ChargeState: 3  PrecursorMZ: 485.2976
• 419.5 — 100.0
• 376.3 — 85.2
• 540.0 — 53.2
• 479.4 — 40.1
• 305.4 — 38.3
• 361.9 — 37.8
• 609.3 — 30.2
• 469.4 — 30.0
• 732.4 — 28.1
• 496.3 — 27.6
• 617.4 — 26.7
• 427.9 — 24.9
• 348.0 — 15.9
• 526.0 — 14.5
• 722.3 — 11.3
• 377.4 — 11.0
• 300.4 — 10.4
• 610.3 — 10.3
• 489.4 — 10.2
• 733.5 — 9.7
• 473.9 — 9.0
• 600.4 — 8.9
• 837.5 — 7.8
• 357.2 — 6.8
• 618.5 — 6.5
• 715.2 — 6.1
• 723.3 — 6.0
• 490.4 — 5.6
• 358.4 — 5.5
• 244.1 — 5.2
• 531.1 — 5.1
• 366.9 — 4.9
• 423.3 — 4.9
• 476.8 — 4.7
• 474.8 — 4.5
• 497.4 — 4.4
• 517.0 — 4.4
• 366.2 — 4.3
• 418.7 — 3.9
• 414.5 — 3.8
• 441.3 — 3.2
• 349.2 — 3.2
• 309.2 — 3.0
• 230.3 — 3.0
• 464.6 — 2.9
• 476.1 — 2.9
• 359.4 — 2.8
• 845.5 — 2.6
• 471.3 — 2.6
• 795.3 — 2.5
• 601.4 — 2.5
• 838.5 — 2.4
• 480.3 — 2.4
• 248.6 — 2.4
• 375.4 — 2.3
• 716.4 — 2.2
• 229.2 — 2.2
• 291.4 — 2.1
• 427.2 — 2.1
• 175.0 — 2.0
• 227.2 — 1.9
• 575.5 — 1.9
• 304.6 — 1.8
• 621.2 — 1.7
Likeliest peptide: (+229.16)-EHLLDQLK(+229.16) (prob. 0.99)
PTMs: a TMT 6/10/11-plex tag on the N-terminus and a TMT 6/10/11-plex tag on K8
Theoretical neutral mass: 1452.8706 Da
Mass error: +0.2 ppm
Matched intensity: 73%
Cleavages seen: 6 of 7
Source protein: Kinesin-like protein KIF11 (KIF11, P52732)
Organism: Homo sapiens
Measured neutral mass: 1452.871 Da
Assigned peaks:
ion	m/z
b(2)++	248.6
b(3)++	305.4
b(4)++	361.9
y(4)++	366.9
y(1)	376.3
y(1) isotope	377.4
b(5)++	419.5
y(5)++	423.3
prec-H2O+++	479.4
y(2)	489.4
b(2)	496.3
b(2) isotope	497.4
b(7)++	540.0
y(3)-NH3	600.4
y(3)-NH3 isotope	601.4
b(3)	609.3
b(3) isotope	610.3
y(3)	617.4
y(3) isotope	618.5
b(4)	722.3
b(4) isotope	723.3
y(4)	732.4
y(4) isotope	733.5
b(5)	837.5
b(5) isotope	838.5
y(5)	845.5

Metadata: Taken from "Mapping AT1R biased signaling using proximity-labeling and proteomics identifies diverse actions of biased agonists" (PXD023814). The biological material was derived from Homo sapiens. Sample details: material: cells (streptavidin-enriched proximity-labeled proteins); genotype: doxycycline-inducible AT1R-APEX overexpression; extract: biotin-streptavidin enrichment; method: TMT multiplexed labeling, Orbitrap. Digestion enzyme: trypsin. Fragmentation type: CID. The fragment scans are low resolution (about ±0.5 m/z).